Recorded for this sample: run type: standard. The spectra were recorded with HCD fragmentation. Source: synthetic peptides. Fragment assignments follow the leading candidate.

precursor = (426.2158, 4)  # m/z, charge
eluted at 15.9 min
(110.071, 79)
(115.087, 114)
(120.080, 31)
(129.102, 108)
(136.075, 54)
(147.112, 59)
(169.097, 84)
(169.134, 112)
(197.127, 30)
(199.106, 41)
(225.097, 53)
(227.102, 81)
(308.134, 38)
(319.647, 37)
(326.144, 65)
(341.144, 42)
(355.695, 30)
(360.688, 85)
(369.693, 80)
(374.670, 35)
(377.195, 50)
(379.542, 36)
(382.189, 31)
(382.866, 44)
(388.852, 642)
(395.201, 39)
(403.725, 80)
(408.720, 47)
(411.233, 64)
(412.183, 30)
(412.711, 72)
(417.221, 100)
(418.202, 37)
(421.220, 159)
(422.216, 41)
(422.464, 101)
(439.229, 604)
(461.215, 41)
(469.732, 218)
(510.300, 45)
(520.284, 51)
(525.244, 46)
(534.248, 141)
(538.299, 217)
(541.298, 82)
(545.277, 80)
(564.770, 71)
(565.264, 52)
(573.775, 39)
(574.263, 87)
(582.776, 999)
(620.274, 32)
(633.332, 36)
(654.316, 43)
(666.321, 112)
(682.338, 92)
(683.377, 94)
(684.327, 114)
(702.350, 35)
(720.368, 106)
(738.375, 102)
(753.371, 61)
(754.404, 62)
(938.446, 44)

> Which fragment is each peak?
417.22: y_4 | 545.28: y_5 +Q | 682.34: y_6 +H | 753.37: y_7 +A | 377.20: y_7^2 | 412.71: y_8^2 +A | 938.45: y_9 +N | 469.73: y_9^2 | 534.25: y_10^2 +E | 582.78: y_11^2 +P | 388.85: y_11^3 | 225.10: b_2 +HS | 326.14: b_3 +T | 439.23: b_4 +I | 538.30: b_5 +V | 461.22: y_9-17^2 | 525.24: y_10-18^2 | 573.78: y_11-18^2 | 574.26: y_11-17^2 | 308.13: b_3-18 | 421.22: b_4-18 | 520.28: b_5-18 | 411.23: a_4 | 510.30: a_5 | 169.13: int VP-28 | 197.13: int VP | 199.11: int PE-28 | 227.10: int PE | 341.14: int PEN | 412.18: int PENA | 620.27: int PENAAH | 110.07: H immonium

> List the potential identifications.
HSTIVPENAAHQGANR - 99%

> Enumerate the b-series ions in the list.
b2, b3, b4 and b5.